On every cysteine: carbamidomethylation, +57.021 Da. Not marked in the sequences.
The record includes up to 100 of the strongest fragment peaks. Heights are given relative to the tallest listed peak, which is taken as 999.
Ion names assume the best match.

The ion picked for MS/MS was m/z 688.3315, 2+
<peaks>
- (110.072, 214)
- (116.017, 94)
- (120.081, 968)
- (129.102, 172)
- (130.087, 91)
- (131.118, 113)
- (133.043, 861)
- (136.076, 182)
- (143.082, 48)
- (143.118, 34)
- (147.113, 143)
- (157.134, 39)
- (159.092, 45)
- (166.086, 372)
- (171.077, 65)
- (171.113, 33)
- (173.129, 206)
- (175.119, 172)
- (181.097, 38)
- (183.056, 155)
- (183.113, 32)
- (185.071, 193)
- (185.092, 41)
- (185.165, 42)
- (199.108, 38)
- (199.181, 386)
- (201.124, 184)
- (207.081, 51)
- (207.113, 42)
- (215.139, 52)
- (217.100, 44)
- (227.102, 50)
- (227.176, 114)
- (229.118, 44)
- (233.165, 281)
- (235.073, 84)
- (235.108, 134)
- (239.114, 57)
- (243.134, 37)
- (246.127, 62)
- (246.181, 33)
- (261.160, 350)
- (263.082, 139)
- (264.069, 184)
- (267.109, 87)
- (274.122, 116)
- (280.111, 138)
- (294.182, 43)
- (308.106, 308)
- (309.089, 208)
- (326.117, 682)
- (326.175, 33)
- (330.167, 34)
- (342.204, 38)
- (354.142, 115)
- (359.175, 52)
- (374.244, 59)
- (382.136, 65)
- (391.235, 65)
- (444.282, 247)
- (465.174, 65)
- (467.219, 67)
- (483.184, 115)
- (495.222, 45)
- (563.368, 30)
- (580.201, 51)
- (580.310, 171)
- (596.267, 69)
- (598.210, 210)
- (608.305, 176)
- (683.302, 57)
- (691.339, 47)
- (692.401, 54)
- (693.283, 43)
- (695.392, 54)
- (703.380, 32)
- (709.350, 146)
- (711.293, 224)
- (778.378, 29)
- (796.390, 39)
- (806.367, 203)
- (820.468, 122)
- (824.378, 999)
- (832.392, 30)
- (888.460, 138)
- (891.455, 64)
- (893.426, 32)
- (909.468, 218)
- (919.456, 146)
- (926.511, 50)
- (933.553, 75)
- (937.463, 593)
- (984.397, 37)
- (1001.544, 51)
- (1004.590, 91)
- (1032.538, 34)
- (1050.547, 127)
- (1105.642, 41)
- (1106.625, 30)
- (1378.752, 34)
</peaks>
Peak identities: 166.086 is y1 | 326.117 is y2 | 227.176 is b2 | 342.204 is b3 | 608.305 is b5 | 709.350 is b6 | 824.378 is b7 | 937.463 is b8 | 1050.547 is b9 | 308.106 is y2-H2O | 691.339 is b6-H2O | 806.367 is b7-H2O | 919.456 is b8-H2O | 1032.538 is b9-H2O | 199.181 is a2 | 580.310 is a5 | 909.468 is a8 | 330.167 is internal TDI | 354.142 is internal HTD | 382.136 is internal DEH | 483.184 is internal DEHT | 495.222 is internal IDEH | 110.072 is immonium H | 120.081 is immonium F | 133.043 is immonium C(cam)
Candidates:
1) IIDEHTDILCF - almost certain
Molecular formula: C61H94N14O20S
Bond coverage: 8 of 10
Measured neutral mass: 1374.648 Da
Peptide ends: one end was not made by the enzyme

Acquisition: The study's record names Spodoptera frugiperda and Trichoplusia ni. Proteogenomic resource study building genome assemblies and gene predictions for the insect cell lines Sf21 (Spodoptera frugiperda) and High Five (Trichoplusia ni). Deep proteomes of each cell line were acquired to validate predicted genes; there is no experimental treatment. Sample conditions: strain: Sf21; material: cells; extract: tryptic peptides, high pH reversed-phase prefractionated; method: MaxQuant Andromeda peak list, HCD FTMS. Proteolysis was carried out with trypsin. Fragment m/z values are singly charged equivalents where a charge could be assigned, and as recorded otherwise.